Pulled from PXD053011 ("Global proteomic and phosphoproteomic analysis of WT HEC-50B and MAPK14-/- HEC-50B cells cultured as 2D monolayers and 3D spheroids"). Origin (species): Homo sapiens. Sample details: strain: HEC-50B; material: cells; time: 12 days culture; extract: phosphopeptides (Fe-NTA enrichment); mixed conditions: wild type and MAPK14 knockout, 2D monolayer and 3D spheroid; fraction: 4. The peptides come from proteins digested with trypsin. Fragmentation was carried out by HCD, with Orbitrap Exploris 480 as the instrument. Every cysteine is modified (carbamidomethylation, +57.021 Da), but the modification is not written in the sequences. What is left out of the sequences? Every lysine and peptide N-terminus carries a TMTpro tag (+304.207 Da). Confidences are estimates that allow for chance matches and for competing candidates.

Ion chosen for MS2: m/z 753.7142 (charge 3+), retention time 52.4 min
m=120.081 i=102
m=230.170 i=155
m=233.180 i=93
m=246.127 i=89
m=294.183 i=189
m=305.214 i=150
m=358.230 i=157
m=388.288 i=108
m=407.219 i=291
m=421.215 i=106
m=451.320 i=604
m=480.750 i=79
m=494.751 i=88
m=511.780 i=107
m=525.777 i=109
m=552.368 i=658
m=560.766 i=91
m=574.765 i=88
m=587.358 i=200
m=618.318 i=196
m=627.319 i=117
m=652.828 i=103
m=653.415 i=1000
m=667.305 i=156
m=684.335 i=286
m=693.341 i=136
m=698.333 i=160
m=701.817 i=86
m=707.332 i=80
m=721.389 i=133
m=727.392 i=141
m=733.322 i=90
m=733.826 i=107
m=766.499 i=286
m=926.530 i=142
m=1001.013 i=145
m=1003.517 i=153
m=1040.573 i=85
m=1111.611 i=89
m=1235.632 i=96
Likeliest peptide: RGS[Phospho]GVFCANCLTTK, almost certain, 99%
Formula: C80[13C]14H158N23[15N]4O30PS2
Share of listed intensity explained: 65%
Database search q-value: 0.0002
Source protein: Zinc finger transcription factor Trps1 (TRPS1, Q9UHF7)
Species: Homo sapiens
Observed mass: 2258.121 Da
Order not shown by the fragments: R1-V5
What each peak is:
m=120.081 i=102 <imm(F)>
m=230.170 i=155 <?>
m=233.180 i=93 <?>
m=246.127 i=89 <?>
m=294.183 i=189 <b3-98^2+>
m=305.214 i=150 <cleaved tag>
m=358.230 i=157 <?>
m=388.288 i=108 <?>
m=407.219 i=291 <?>
m=421.215 i=106 <b5^2+>
m=451.320 i=604 <y1>
m=480.750 i=79 <?>
m=494.751 i=88 <b6^2+>
m=511.780 i=107 <y6-18^2+>
m=525.777 i=109 <b7-98^2+>
m=552.368 i=658 <y2>
m=560.766 i=91 <?>
m=574.765 i=88 <b7^2+>
m=587.358 i=200 <b3-98>
m=618.318 i=196 <b9-98^2+>
m=627.319 i=117 <y8-18^2+>
m=652.828 i=103 <?>
m=653.415 i=1000 <y3>
m=667.305 i=156 <b9^2+>
m=684.335 i=286 <?>
m=693.341 i=136 <?>
m=698.333 i=160 <b10-98^2+>
m=701.817 i=86 <?>
m=707.332 i=80 <?>
m=721.389 i=133 <?>
m=727.392 i=141 <?>
m=733.322 i=90 <?>
m=733.826 i=107 <?>
m=766.499 i=286 <y4>
m=926.530 i=142 <y5>
m=1001.013 i=145 <?>
m=1003.517 i=153 <?>
m=1040.573 i=85 <y6>
m=1111.611 i=89 <y7>
m=1235.632 i=96 <b9-98>